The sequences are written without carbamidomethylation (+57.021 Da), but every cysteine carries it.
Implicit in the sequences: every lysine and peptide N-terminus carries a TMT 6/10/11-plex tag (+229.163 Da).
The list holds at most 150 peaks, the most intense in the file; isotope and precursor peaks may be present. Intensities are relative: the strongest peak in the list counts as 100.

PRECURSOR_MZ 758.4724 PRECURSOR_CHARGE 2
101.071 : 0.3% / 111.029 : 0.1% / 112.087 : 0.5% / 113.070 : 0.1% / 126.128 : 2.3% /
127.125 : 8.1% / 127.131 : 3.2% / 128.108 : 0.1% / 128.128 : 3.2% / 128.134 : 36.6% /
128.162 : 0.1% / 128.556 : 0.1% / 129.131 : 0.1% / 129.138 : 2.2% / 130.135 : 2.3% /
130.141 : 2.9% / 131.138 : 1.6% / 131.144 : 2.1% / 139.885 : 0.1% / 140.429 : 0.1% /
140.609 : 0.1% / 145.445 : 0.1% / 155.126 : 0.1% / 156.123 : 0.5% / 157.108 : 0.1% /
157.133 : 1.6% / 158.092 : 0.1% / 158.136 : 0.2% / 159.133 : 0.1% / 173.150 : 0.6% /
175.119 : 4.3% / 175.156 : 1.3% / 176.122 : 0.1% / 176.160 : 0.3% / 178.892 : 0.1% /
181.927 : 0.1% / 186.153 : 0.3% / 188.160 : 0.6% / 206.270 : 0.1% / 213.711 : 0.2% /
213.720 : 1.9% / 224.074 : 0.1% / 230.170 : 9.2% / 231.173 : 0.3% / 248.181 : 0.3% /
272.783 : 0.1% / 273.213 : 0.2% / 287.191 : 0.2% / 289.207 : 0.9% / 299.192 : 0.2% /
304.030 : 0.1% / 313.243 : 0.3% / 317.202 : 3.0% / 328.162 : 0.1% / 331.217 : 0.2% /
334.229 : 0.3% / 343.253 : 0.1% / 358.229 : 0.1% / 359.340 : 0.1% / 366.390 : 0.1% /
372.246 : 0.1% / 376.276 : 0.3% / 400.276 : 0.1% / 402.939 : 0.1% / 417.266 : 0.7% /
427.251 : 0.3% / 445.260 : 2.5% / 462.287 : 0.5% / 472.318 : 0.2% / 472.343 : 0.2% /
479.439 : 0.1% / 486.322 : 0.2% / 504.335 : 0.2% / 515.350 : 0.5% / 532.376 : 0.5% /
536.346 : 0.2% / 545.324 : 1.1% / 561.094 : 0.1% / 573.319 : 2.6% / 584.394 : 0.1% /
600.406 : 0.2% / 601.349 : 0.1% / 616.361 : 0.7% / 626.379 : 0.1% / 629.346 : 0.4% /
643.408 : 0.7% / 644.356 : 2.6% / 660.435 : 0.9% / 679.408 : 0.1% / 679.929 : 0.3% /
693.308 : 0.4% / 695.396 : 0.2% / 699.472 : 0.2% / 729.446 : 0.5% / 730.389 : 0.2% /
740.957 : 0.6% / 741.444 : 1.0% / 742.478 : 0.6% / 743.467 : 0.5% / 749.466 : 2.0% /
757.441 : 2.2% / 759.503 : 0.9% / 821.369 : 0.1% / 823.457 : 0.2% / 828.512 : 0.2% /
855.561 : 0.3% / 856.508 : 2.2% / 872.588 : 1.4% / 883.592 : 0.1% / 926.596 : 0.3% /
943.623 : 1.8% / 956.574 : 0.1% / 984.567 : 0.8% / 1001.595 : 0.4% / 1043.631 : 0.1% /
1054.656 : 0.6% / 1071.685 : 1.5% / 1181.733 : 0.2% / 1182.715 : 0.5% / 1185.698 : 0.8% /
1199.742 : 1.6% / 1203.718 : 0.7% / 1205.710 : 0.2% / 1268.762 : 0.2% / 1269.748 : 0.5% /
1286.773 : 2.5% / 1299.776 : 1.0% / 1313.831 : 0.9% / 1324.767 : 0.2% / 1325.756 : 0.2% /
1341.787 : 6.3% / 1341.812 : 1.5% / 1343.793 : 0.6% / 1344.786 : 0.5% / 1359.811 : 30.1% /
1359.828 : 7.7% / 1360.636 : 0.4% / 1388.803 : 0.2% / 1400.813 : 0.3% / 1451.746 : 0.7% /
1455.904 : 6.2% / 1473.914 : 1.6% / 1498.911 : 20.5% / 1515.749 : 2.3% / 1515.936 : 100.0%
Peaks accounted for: 175.119 -> y1+, 532.376 -> y2+, 660.435 -> y3+, 872.588 -> y5+, 943.623 -> y6+, 472.318 -> y6++, 1071.685 -> y7+, 536.346 -> y7++, 1199.742 -> y8+, 317.202 -> b1+, 445.260 -> b2+, 573.319 -> b3+, 644.356 -> b4+, 856.508 -> b6+, 984.567 -> b7+, 157.108 -> y1-H2O+, 158.092 -> y1-NH3+, 515.350 -> y2-NH3+, 643.408 -> y3-NH3+, 742.478 -> y4-NH3+, 855.561 -> y5-NH3+, 926.596 -> y6-NH3+, 1054.656 -> y7-NH3+, 1182.715 -> y8-NH3+, 427.251 -> b2-H2O+, 289.207 -> a1+, 417.266 -> a2+, 545.324 -> a3+, 616.361 -> a4+, 828.512 -> a6+, 956.574 -> a7+, 749.466 -> precursor-H2O++, 1515.936 -> precursor+, 101.071 -> Imm-Q, 112.087 -> Imm-R-NH3, 230.170 -> whole tag, 126.128 -> reporter ion, 127.125 -> reporter ion, 127.131 -> reporter ion, 128.128 -> reporter ion, 128.134 -> reporter ion, 129.131 -> reporter ion, 129.138 -> reporter ion, 130.135 -> reporter ion, 130.141 -> reporter ion, 131.138 -> reporter ion, 131.144 -> reporter ion, 176.122 -> y1+ isotope, 231.173 -> whole tag isotope
Hits:
1) SQQALVQKR 90%
Modified residues: only the fixed ones; Formula: C60[13C]8H120N18[15N]2O18; Calculated monoisotopic mass: 1514.9299 Da; Explained intensity: 66%; Bonds covered: 7 of 8; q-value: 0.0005; Taxon: Homo sapiens; Precursor neutral mass: 1514.930 Da

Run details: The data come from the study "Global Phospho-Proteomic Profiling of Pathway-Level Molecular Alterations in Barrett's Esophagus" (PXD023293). The sample under study is from Homo sapiens. Conditions of this sample: material: esophageal biopsy; multiplexed: Barrett's esophagus, paired adjacent normal and non-Barrett's control biopsies. Proteolysis: trypsin. Which instrument? Q Exactive HF-X. These are deconvoluted peaks, so an ion of higher charge, the precursor included, can appear at its 1+ m/z.